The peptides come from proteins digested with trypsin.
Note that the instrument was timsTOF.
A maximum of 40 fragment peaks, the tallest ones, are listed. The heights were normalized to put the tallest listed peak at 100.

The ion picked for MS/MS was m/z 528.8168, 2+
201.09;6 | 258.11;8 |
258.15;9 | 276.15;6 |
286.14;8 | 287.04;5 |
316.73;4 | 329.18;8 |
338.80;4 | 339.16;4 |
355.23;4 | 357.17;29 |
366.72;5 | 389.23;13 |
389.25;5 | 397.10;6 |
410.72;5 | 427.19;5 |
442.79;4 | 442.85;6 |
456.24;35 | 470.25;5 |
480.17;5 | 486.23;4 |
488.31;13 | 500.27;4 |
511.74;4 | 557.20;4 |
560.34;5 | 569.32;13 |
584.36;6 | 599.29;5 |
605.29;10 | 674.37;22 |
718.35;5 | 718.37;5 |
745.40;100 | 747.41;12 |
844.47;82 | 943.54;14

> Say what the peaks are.
276.15 [y2+ +EK] | 389.23 [y3+ +I] | 488.31 [y4+ +V] | 674.37 [y6+ +DA] | 745.40 [y7+ +A] | 844.47 [y8+ +V] | 943.54 [y9+ +V] | 569.32 [b6+] | 258.15 [y2-H2O+] | 329.18 [y6-NH3++] | 357.17 [int VADA]

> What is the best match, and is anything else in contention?
  LVVADAVIEK 99%